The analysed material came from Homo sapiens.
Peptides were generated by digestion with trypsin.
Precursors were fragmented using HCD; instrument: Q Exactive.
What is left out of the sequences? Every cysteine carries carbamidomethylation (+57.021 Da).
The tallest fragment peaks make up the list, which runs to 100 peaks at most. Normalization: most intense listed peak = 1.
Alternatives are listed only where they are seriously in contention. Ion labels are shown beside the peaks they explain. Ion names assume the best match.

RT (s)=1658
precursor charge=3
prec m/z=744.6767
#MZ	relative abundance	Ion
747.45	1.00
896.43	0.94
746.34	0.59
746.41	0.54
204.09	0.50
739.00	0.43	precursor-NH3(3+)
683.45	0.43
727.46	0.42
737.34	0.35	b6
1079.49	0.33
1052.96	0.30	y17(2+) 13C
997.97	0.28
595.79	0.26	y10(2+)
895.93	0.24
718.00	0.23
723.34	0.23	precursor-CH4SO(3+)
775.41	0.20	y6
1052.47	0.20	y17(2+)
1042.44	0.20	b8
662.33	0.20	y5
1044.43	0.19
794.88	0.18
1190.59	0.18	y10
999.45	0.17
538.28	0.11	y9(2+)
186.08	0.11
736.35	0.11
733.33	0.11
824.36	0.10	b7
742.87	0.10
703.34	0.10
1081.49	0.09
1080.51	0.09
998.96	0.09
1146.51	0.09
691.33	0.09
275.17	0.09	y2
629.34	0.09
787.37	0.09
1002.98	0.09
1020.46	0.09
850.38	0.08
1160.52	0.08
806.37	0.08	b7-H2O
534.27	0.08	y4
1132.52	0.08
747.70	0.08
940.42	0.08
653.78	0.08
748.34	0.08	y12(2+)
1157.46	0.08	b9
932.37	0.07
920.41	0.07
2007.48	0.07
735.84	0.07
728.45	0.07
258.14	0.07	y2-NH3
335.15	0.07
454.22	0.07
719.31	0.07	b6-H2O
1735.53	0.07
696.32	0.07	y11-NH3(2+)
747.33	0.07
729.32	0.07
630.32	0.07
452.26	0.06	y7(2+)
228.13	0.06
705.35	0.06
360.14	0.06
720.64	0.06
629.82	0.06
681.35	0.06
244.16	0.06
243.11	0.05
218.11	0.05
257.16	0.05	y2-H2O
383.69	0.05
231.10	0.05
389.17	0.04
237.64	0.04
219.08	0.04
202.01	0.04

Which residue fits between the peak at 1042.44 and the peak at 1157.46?
It works out to 115.02, which fits aspartate (D) (residue mass 115.03).

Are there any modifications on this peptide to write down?
Affirmative: oxidation on M3 and dioxidation on W8.

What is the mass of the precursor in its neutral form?
The value is 2231.008 Da, the product of (m/z − 1.00728) and 3.

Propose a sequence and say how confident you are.
  KCM(+15.99)TTVSW(+31.99)DGDKLQCVQK, 0.90

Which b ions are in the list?
b6, b7, b8 and b9.

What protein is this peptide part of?
Retinol-binding protein 1 (RBP1, P09455), residues 82 to 99.

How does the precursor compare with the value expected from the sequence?
With a calculated m/z of 744.6746, the error comes to +2.8 ppm.